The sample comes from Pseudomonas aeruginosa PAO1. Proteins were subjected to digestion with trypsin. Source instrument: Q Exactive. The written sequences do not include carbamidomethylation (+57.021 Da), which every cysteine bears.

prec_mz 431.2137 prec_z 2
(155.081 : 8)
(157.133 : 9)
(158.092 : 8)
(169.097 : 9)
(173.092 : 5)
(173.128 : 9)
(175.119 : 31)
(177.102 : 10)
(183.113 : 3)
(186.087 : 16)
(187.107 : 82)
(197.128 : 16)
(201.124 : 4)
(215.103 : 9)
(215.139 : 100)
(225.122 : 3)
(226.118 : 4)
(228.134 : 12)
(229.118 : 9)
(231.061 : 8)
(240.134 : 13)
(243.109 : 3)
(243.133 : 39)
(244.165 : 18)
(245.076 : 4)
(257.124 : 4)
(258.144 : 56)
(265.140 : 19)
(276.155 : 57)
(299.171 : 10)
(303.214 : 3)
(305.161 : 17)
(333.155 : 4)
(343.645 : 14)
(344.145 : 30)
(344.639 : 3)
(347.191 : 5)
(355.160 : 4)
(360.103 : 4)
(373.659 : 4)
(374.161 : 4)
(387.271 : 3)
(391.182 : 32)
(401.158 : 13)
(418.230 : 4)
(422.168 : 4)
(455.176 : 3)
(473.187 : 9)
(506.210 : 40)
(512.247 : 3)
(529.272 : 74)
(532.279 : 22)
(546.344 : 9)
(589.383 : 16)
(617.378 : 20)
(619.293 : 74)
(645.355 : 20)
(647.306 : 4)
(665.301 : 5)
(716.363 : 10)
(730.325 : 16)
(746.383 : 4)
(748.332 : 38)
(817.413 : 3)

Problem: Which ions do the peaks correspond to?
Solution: y_2 at 276.155, y_3 at 391.182, y_4 at 506.210, y_5 at 619.293, y_6 at 748.332, b_2 at 243.133, y_2-H2O at 258.144, y_6-H2O at 730.325, b_2-H2O at 225.122, a_2 at 215.139, internal ID-CO at 201.124, internal ID at 229.118, internal DD at 231.061, internal DE at 245.076, internal IDD at 344.145, internal DDE at 360.103, internal EIDD at 473.187

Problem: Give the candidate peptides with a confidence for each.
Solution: LEIDDEK - 99%